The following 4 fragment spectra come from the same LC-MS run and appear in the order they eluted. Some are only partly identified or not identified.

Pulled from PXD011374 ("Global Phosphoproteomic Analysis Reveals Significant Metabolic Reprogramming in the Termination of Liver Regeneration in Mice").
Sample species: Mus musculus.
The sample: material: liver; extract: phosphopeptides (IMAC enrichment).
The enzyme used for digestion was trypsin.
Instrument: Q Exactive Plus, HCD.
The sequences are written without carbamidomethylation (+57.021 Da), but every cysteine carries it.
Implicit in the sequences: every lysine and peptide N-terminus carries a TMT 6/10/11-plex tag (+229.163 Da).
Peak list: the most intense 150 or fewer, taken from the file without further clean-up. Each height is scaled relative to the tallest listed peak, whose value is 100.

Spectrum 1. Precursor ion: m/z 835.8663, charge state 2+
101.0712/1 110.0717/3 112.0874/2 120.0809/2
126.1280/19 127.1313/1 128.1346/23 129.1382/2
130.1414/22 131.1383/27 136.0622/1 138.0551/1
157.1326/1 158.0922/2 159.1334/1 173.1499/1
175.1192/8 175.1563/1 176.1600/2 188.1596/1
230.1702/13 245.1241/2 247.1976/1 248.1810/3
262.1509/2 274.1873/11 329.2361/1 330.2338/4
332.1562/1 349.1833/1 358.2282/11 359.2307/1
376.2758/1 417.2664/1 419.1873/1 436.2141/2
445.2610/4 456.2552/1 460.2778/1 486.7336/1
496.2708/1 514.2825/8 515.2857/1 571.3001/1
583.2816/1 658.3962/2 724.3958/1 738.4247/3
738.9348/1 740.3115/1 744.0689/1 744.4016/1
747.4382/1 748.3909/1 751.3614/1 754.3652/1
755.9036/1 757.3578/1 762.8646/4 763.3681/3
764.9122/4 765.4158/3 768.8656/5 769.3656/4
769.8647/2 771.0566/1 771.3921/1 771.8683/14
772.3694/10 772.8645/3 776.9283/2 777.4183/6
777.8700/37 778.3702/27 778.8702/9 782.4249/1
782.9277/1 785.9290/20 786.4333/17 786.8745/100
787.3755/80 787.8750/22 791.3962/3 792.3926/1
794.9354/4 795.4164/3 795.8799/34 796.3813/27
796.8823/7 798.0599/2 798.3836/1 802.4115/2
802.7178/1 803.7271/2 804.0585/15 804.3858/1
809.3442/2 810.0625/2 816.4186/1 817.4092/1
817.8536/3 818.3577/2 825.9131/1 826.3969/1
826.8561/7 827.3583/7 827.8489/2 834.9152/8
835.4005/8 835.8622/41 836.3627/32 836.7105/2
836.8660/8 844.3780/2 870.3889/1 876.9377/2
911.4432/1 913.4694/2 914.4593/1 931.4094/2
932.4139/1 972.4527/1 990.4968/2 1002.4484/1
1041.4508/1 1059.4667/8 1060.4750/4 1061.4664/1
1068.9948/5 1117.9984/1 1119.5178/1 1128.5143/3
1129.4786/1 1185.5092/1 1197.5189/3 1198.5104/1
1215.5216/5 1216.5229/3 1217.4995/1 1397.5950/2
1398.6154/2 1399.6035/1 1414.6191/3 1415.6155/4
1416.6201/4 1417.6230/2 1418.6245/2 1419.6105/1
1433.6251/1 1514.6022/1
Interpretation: QSS(+79.97)GASSSSFSSSR
Confidence in the match: 0.98
Annotated peaks: y1 = 175.1192, y2 = 262.1509, y3 = 349.1833, y4 = 436.2141, y5 = 583.2816, y8 = 844.3780, y9 = 931.4094, y10 = 1002.4484, y11 = 1059.4667, b1 = 358.2282, b2 = 445.2610, b5 = 740.3115, y1-NH3 = 158.0922, y2-NH3 = 245.1241, y3-NH3 = 332.1562, y4-NH3 = 419.1873, y11-H2O = 1041.4508, y13-H3PO4 = 1215.5216, b3-H3PO4 = 514.2825, b4-H3PO4 = 571.3001, b6-H2O = 809.3442, b10-H2O = 1217.4995, a1 = 330.2338, a2 = 417.2664, p-H3PO4++ = 786.8745, p-H2O++ = 826.8561, p++ = 835.8622, Imm-Q = 101.0712, Imm-R-NH3 = 112.0874, Imm-F = 120.0809, intact tag = 230.1702, reporter ion = 126.1280, reporter ion = 127.1313, reporter ion = 128.1346, reporter ion = 129.1382, reporter ion = 130.1414, reporter ion = 131.1383, b1 M+1 = 359.2307, b3-H3PO4 M+1 = 515.2857, p-H3PO4++ M+1 = 787.3755, p-H3PO4++ M+2 = 787.8750, p-H2O++ M+1 = 827.3583, p++ M+1 = 836.3627, p++ M+2 = 836.8660, y9 M+1 = 932.4139, y11 M+1 = 1060.4750, y13-H3PO4 M+1 = 1216.5229

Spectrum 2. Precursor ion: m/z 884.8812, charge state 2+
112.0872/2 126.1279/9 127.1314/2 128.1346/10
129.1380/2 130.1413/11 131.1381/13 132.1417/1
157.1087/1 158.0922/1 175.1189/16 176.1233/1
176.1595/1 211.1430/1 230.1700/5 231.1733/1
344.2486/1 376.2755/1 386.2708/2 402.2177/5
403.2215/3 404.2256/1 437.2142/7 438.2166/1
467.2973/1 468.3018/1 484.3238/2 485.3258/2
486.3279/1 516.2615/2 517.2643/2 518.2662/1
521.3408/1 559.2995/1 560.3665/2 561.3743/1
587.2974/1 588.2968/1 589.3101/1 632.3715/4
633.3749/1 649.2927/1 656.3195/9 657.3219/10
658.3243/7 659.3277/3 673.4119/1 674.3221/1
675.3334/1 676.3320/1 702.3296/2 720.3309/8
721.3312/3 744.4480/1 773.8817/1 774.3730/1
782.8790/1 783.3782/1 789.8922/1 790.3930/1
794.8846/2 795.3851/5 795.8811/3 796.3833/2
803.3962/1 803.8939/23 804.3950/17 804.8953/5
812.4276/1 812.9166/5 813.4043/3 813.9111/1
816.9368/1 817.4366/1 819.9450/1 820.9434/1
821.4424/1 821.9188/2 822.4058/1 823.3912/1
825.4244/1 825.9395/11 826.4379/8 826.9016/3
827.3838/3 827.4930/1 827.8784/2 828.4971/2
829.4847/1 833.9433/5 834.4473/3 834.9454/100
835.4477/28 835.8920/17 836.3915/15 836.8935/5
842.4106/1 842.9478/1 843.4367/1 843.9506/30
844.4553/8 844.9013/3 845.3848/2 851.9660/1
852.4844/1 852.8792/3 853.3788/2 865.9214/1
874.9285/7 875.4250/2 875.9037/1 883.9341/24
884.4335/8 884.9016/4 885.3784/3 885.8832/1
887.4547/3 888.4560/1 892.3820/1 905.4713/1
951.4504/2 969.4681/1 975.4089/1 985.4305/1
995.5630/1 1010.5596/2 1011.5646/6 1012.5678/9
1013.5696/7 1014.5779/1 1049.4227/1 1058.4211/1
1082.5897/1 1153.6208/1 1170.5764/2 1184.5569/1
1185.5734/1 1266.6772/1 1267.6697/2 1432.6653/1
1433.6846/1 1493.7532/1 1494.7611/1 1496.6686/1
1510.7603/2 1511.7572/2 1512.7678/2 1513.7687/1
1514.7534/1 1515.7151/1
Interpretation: RYT(+79.97)M(+15.99)GDAPDFDR
Confidence in the match: 0.90
Annotated peaks: y1 = 175.1189, y3 = 437.2142, y5 = 649.2927, y6 = 720.3309, y8 = 892.3820, b1 = 386.2708, b6 = 1049.4227, y1-H2O = 157.1087, y1-NH3 = 158.0922, y6-H2O = 702.3296, b3-H3PO4 = 632.3715, b6-H3PO4 = 951.4504, b6-CH4SO = 985.4305, b11-H3PO4 = 1496.6686, a2 = 521.3408, p-H3PO4++ = 835.8920, p-CH4SO++ = 852.8792, Imm-R-NH3 = 112.0872, intact tag = 230.1700, reporter ion = 126.1279, reporter ion = 127.1314, reporter ion = 128.1346, reporter ion = 129.1380, reporter ion = 130.1413, reporter ion = 131.1381, reporter ion M+1 = 132.1417, y1 M+1 = 176.1233, intact tag M+1 = 231.1733, y3 M+1 = 438.2166, b3-H3PO4 M+1 = 633.3749, y6 M+1 = 721.3312, p-H3PO4++ M+1 = 836.3915, p-H3PO4++ M+2 = 836.8935, p-CH4SO++ M+1 = 853.3788

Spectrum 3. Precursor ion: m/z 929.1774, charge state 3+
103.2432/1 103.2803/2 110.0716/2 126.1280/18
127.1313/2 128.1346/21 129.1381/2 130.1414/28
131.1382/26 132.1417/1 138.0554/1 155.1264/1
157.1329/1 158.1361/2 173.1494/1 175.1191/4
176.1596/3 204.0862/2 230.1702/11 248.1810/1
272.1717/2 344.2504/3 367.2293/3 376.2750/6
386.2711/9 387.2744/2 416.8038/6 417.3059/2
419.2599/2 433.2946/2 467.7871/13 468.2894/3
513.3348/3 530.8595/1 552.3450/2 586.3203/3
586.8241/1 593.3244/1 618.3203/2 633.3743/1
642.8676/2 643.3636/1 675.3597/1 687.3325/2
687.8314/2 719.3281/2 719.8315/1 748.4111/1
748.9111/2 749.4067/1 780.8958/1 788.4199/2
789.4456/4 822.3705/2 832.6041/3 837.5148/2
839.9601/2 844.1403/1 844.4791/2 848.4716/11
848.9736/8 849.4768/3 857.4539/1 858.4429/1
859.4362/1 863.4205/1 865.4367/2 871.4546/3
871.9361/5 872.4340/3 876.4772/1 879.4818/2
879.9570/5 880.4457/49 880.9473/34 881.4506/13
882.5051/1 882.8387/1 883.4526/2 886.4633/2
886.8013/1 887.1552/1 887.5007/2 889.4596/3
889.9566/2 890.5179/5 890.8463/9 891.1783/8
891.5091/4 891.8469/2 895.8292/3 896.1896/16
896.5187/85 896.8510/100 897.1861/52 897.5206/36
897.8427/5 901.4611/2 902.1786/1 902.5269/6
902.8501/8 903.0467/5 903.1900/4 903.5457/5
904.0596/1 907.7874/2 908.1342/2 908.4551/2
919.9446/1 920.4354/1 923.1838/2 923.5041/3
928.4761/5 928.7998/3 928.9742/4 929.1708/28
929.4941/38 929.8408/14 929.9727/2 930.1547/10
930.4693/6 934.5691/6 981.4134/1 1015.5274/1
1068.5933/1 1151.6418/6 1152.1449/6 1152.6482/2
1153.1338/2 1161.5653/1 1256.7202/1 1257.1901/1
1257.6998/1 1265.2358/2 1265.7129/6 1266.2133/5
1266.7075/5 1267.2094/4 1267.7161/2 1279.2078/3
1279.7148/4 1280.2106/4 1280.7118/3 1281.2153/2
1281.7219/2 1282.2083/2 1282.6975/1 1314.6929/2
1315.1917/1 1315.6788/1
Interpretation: RPS(+79.97)ESDKEEELDKVK
Confidence in the match: 0.75
Competing matches: RPSES(+79.97)DKEEELDKVK (confidence 0.20)
The fragments leave the site open.
Annotated peaks (first sequence): y1 = 376.2750, y3 = 832.6041, y3++ = 416.8038, y5++ = 530.8595, y9++ = 903.0467, y12++ = 1068.5933, b1 = 386.2711, b6 = 981.4134, b10++ = 863.4205, b11++ = 919.9446, y14-H3PO4++ = 1151.6418, b3-H3PO4 = 552.3450, b6-H3PO4 = 883.4526, p-H3PO4+++ = 896.5187, p-H2O+++ = 923.1838, p-NH3+++ = 923.5041, p+++ = 929.1708, intact tag = 230.1702, reporter ion = 126.1280, reporter ion = 127.1313, reporter ion = 128.1346, reporter ion = 129.1381, reporter ion = 130.1414, reporter ion = 131.1382, reporter ion M+1 = 132.1417, b1 M+1 = 387.2744, y3++ M+1 = 417.3059, p-H3PO4+++ M+1 = 896.8510, p-H3PO4+++ M+2 = 897.1861, p-H3PO4+++ M+3 = 897.5206, y9++ M+1 = 903.5457, y14-H3PO4++ M+1 = 1152.1449, y14-H3PO4++ M+2 = 1152.6482

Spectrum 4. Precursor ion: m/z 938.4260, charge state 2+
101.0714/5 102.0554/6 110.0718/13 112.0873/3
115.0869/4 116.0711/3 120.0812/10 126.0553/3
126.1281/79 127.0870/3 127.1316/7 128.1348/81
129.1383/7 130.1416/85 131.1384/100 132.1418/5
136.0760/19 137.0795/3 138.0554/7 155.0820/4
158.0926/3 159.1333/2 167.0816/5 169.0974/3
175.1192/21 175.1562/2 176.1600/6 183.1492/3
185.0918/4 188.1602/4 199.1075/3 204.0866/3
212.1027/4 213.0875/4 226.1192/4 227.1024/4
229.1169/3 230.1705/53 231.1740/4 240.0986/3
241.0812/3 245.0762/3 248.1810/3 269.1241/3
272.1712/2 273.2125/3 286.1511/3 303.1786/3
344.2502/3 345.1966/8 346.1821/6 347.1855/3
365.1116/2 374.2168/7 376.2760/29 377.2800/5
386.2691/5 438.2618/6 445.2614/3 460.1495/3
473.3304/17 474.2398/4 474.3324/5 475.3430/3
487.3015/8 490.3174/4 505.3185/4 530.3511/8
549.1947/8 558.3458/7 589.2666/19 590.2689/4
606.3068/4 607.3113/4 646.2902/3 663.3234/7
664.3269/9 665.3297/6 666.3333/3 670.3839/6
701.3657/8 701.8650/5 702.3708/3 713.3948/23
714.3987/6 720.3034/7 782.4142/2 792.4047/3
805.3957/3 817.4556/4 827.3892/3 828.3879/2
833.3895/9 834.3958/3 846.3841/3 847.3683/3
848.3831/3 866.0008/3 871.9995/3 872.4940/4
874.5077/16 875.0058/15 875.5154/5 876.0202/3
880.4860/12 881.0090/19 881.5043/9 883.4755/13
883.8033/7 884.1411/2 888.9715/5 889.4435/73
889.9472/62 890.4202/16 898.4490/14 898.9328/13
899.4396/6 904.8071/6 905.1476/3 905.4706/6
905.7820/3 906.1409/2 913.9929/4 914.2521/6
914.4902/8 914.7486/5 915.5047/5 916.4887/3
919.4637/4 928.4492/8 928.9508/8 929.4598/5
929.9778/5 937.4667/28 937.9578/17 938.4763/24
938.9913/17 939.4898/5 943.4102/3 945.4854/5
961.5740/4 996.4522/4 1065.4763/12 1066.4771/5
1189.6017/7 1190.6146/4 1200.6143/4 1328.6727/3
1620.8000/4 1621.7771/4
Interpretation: DEDMLYS(+79.97)PELAQR
Confidence in the match: 0.99
Annotated peaks: y1 = 175.1192, y2 = 303.1786, y3 = 374.2168, y4 = 487.3015, y6 = 713.3948, b1 = 345.1966, b2 = 474.2398, b3 = 589.2666, b4 = 720.3034, b5 = 833.3895, b6 = 996.4522, y1-NH3 = 158.0926, y2-NH3 = 286.1511, y7-H3PO4 = 782.4142, y8-H3PO4 = 945.4854, y10-H3PO4 = 1189.6017, b7-H3PO4 = 1065.4763, a5 = 805.3957, p-H3PO4++ = 889.4435, Imm-Q = 101.0714, Imm-E = 102.0554, Imm-R-NH3 = 112.0873, Imm-Y = 136.0760, intact tag = 230.1705, reporter ion = 126.1281, reporter ion = 127.1316, reporter ion = 128.1348, reporter ion = 129.1383, reporter ion = 130.1416, reporter ion = 131.1384, reporter ion M+1 = 132.1418, Imm-Y M+1 = 137.0795, intact tag M+1 = 231.1740, b3 M+1 = 590.2689, y6 M+1 = 714.3987, b5 M+1 = 834.3958, p-H3PO4++ M+1 = 889.9472, b7-H3PO4 M+1 = 1066.4771, y10-H3PO4 M+1 = 1190.6146